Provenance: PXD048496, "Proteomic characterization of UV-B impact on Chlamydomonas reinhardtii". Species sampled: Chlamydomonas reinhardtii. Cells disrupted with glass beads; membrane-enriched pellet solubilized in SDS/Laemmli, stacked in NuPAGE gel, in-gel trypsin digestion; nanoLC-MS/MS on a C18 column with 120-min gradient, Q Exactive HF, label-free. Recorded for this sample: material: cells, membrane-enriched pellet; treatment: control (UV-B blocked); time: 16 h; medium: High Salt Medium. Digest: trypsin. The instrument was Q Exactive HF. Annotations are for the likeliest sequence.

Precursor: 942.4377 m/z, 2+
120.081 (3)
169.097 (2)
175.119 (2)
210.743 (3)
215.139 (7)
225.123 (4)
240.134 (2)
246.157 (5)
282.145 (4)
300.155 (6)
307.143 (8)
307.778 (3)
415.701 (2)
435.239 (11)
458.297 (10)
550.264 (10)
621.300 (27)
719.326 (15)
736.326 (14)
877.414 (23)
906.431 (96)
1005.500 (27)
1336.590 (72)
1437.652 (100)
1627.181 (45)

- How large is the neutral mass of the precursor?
  It comes to 1882.861 Da, via (m/z − 1.00728) × 2.

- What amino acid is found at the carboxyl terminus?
  Lysine, i.e. K.

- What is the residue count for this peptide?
  The peptide has 17 residues.

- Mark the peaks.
  120.081 imm F | 215.139 a2 | 225.123 b2-H2O | 282.145 b3-H2O | 300.155 b3 | 307.143 y2 | 435.239 y3 | 550.264 y4 | 621.300 y5 | 719.326 y13^2 | 736.326 y6 | 906.431 y8 | 1005.500 y9 | 1336.590 y12 | 1437.652 y13

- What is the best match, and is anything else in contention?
  1. EIGFTSEDVGLDADKC(cam)K (confidence 0.99)

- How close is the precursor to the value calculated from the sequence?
  Using the theoretical m/z of 942.4382, one obtains an error of -0.5 ppm.

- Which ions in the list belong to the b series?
  b3.